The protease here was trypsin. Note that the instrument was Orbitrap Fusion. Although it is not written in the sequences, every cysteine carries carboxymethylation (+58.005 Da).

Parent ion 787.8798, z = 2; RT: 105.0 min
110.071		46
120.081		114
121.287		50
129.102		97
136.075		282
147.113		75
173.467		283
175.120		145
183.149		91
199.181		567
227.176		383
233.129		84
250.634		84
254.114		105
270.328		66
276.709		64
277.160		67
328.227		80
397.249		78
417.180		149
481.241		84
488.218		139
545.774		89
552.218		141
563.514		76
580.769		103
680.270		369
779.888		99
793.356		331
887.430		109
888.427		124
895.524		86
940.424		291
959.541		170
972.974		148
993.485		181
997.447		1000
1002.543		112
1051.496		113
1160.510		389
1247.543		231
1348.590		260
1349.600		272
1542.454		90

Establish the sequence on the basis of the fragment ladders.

Precursor m/z 787.8798 at 2+ works out to 1573.745 Da neutral mass.

y ions, from the C-terminus, starting at water plus a proton (19.018):
y1 175.120: +156.102 = R
y(n) 680.270: +505.150 = a gap, left open
y(n) 793.356: +113.086 = L/I
y(n) 940.424: +147.068 = F
y(n) 997.447: +57.023 = G
y(n) 1160.510: +163.063 = Y
y(n) 1247.543: +87.033 = S
y(n) 1348.590: +101.047 = T
Subtract the last y ion from the whole peptide (MH+): 226.16 = maybe L/I + L/I

b ions in order from the N-terminus, measured from a proton (1.007):
b2 227.176: +226.169 = maybe L/I + L/I
b3 328.227: +101.051 = T

These steps get as far as [gap 226.169]TSYGFL[gap 505.150]R, leaving the gaps open. L = Leu or Ile.

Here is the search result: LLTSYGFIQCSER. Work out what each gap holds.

LL weighs 226.168, for the gap of 226.169.
QC(+58.01)SE weighs 505.148, for the gap of 505.150.
The whole peptide comes to 1573.745 Da, against 1573.745 measured.

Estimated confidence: 99%
Fragment annotation: imm(F) = 120.08, imm(Y) = 136.08, y1 = 175.12, a2 = 199.18, b2 = 227.18, b3 = 328.23, b4-H2O = 397.25, y5 = 680.27, y6 = 793.36, y7 = 940.42, y8 = 997.45, y9 = 1160.51, y10 = 1247.54, y11 = 1348.59, y11 iso1 = 1349.60